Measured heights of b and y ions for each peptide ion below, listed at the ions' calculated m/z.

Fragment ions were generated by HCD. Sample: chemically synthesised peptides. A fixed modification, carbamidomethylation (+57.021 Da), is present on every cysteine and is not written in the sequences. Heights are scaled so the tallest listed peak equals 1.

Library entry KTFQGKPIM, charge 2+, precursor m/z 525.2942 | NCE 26
1. m/z: 150.058 Int.: 0.13 = y_1
2. m/z: 230.150 Int.: 0.15 = b_2
3. m/z: 244.649 Int.: 0.02 = y_4++
4. m/z: 263.142 Int.: 0.06 = y_2
5. m/z: 337.189 Int.: 0.01 = y_6++
6. m/z: 360.195 Int.: 0.46 = y_3
7. m/z: 394.227 Int.: 0.11 = b_7++
8. m/z: 410.723 Int.: 0.03 = y_7++
9. m/z: 450.769 Int.: 1.00 = b_8++
10. m/z: 461.247 Int.: 0.09 = y_8++
11. m/z: 505.277 Int.: 0.19 = b_4
12. m/z: 545.312 Int.: 0.23 = y_5
13. m/z: 562.298 Int.: 0.14 = b_5
14. m/z: 673.370 Int.: 0.16 = y_6
15. m/z: 690.393 Int.: 0.58 = b_6
16. m/z: 787.446 Int.: 0.04 = b_7
17. m/z: 820.439 Int.: 0.42 = y_7
18. m/z: 900.530 Int.: 0.08 = b_8
19. m/z: 921.486 Int.: 0.53 = y_8

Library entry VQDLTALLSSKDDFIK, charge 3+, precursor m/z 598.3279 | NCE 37
1. m/z: 147.113 Int.: 0.77 = y_1
2. m/z: 228.134 Int.: 0.76 = b_2
3. m/z: 260.197 Int.: 0.26 = y_2
4. m/z: 343.161 Int.: 0.41 = b_3
5. m/z: 407.265 Int.: 0.34 = y_3
6. m/z: 426.727 Int.: 0.07 = y_7++
7. m/z: 456.245 Int.: 0.02 = b_4
8. m/z: 470.243 Int.: 0.23 = y_8++
9. m/z: 522.292 Int.: 0.32 = y_4
10. m/z: 526.785 Int.: 0.21 = y_9++
11. m/z: 583.327 Int.: 0.18 = y_10++
12. m/z: 618.845 Int.: 0.14 = y_11++
13. m/z: 637.319 Int.: 0.32 = y_5
14. m/z: 669.369 Int.: 0.17 = y_12++
15. m/z: 725.911 Int.: 0.04 = y_13++
16. m/z: 765.414 Int.: 0.28 = y_6
17. m/z: 767.393 Int.: 0.02 = b_14++
18. m/z: 783.425 Int.: 0.05 = y_14++
19. m/z: 852.446 Int.: 0.35 = y_7
20. m/z: 939.478 Int.: 1.00 = y_8
21. m/z: 1052.562 Int.: 0.68 = y_9
22. m/z: 1165.646 Int.: 0.31 = y_10
23. m/z: 1236.683 Int.: 0.20 = y_11
24. m/z: 1337.731 Int.: 0.11 = y_12
25. m/z: 1450.815 Int.: 0.01 = y_13

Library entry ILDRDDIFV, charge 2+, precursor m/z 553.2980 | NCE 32
1. m/z: 118.086 Int.: 0.17 = y_1
2. m/z: 227.175 Int.: 0.03 = b_2
3. m/z: 265.155 Int.: 0.28 = y_2
4. m/z: 364.682 Int.: 0.07 = b_6++
5. m/z: 498.303 Int.: 0.01 = b_4
6. m/z: 728.357 Int.: 1.00 = b_6
7. m/z: 841.441 Int.: 0.81 = b_7
8. m/z: 879.421 Int.: 0.13 = y_7
9. m/z: 988.510 Int.: 0.27 = b_8
10. m/z: 992.505 Int.: 0.07 = y_8

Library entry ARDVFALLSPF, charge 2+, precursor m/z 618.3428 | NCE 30
1. m/z: 166.086 Int.: 0.02 = y_1
2. m/z: 263.139 Int.: 1.00 = y_2
3. m/z: 330.677 Int.: 0.01 = b_6++
4. m/z: 350.171 Int.: 0.20 = y_3
5. m/z: 387.219 Int.: 0.03 = b_7++
6. m/z: 487.277 Int.: 0.02 = b_9++
7. m/z: 589.309 Int.: 0.01 = b_5
8. m/z: 660.346 Int.: 0.08 = b_6
9. m/z: 773.430 Int.: 0.18 = b_7
10. m/z: 886.515 Int.: 0.21 = b_8
11. m/z: 973.547 Int.: 0.49 = b_9

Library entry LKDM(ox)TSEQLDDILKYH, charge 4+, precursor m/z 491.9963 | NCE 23
1. m/z: 156.077 Int.: 0.37 = y_1
2. m/z: 242.186 Int.: 0.10 = b_2
3. m/z: 303.152 Int.: 0.15 = b_5++
4. m/z: 319.140 Int.: 0.10 = y_2
5. m/z: 337.205 Int.: 0.07 = y_5++
6. m/z: 339.519 Int.: 0.05 = y_8+++
7. m/z: 346.668 Int.: 0.17 = b_6++
8. m/z: 382.205 Int.: 0.10 = y_9+++
9. m/z: 394.719 Int.: 0.12 = y_6++
10. m/z: 411.189 Int.: 0.20 = b_7++
11. m/z: 425.219 Int.: 0.05 = y_10+++
12. m/z: 447.235 Int.: 0.12 = y_3
13. m/z: 452.232 Int.: 0.39 = y_7++
14. m/z: 454.230 Int.: 0.07 = y_11+++
15. m/z: 475.218 Int.: 0.12 = b_8++
16. m/z: 504.249 Int.: 0.07 = b_4
17. m/z: 508.774 Int.: 1.00 = y_8++
18. m/z: 560.319 Int.: 0.20 = y_4
19. m/z: 572.803 Int.: 0.88 = y_9++
20. m/z: 575.266 Int.: 0.07 = y_14+++
21. m/z: 603.969 Int.: 0.12 = b_15+++
22. m/z: 605.296 Int.: 0.17 = b_5
23. m/z: 617.965 Int.: 0.29 = y_15+++
24. m/z: 637.325 Int.: 0.68 = y_10++
25. m/z: 646.787 Int.: 0.05 = b_11++
26. m/z: 673.403 Int.: 0.02 = y_5
27. m/z: 680.841 Int.: 0.24 = y_11++
28. m/z: 692.328 Int.: 0.10 = b_6
29. m/z: 731.365 Int.: 0.05 = y_12++
30. m/z: 788.430 Int.: 0.05 = y_6
31. m/z: 821.371 Int.: 0.10 = b_7
32. m/z: 903.457 Int.: 0.07 = y_7
33. m/z: 949.430 Int.: 0.02 = b_8
34. m/z: 1016.541 Int.: 0.02 = y_8

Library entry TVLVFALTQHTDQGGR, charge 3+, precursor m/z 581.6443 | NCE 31
1. m/z: 175.119 Int.: 0.05 = y_1
2. m/z: 201.123 Int.: 0.83 = b_2
3. m/z: 289.162 Int.: 0.06 = y_3
4. m/z: 314.207 Int.: 0.33 = b_3
5. m/z: 385.681 Int.: 0.06 = y_7++
6. m/z: 413.276 Int.: 0.05 = b_4
7. m/z: 417.220 Int.: 0.25 = y_4
8. m/z: 449.710 Int.: 0.01 = y_8++
9. m/z: 500.234 Int.: 0.20 = y_9++
10. m/z: 532.247 Int.: 0.08 = y_5
11. m/z: 556.776 Int.: 0.26 = y_10++
12. m/z: 592.294 Int.: 0.41 = y_11++
13. m/z: 633.295 Int.: 0.28 = y_6
14. m/z: 665.829 Int.: 1.00 = y_12++
15. m/z: 715.363 Int.: 0.43 = y_13++
16. m/z: 770.354 Int.: 0.41 = y_7
17. m/z: 771.905 Int.: 0.66 = y_14++
18. m/z: 898.413 Int.: 0.25 = y_8
19. m/z: 999.460 Int.: 0.44 = y_9
20. m/z: 1112.544 Int.: 0.13 = y_10
21. m/z: 1183.581 Int.: 0.10 = y_11
22. m/z: 1330.650 Int.: 0.07 = y_12